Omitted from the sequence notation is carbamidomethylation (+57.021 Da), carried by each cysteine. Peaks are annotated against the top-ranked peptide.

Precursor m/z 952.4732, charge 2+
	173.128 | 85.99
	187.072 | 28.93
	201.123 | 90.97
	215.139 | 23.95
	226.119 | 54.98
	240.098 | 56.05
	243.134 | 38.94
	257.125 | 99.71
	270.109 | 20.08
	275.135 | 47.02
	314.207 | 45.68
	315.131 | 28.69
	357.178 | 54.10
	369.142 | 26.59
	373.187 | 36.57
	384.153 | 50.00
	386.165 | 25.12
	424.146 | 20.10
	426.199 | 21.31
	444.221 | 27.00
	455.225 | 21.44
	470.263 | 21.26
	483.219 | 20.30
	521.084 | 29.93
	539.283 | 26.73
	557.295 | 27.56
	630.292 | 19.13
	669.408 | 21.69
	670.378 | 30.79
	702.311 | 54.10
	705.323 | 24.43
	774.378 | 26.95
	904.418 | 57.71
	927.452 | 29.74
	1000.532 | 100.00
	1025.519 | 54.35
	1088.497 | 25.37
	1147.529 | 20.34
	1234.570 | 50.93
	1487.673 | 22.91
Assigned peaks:
  173.13 a2
  201.12 b2
  257.13 y2-18
  275.14 y2
  314.21 b3
  315.13 GEQ internal
  357.18 LEN internal
  373.19 PQF internal
  386.17 y3-18
  444.22 PQFA internal
  470.26 ILEN internal
  539.28 b5-18
  557.30 b5
  630.29 PQFAGE internal
  670.38 b6
  904.42 y8
  1000.53 b9
  1147.53 y10
  1234.57 y11
Peptide: SILENISKDPQFAGEQQ
Certainty: 90%
PTMs: none
Elemental formula: C82H130N22O30
Theoretical neutral mass: 1902.9323 Da
Mass error: -0.2 ppm
Intensity explained: 57%
Bonds covered: 7 of 16
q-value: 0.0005
Organism: Caenorhabditis elegans
Neutral mass: 1902.932 Da
Termini: one end was not made by the enzyme
Stretches of unproven order: S1-I2, E4-N5, K8-D9, P10-E15

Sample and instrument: Taxonomy: Caenorhabditis elegans. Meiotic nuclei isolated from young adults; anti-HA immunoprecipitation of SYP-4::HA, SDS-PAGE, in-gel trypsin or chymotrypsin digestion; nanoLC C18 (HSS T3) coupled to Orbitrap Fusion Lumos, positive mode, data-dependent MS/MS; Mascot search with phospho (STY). Conditions of this sample: strain: syp-4::ha(ie29); gfp::cosa-1(meIs8); genotype: HA-tagged SYP-4, GFP-tagged COSA-1; material: meiotic nuclei from germline; time: young adult (48 hours after L1); medium: peptone-enriched nematode growth medium with E. coli OP50; treatment: bait: anti-HA antibody (SYP-4::HA); extract: anti-HA immunoprecipitation, in-gel digestion. Protease: chymotrypsin.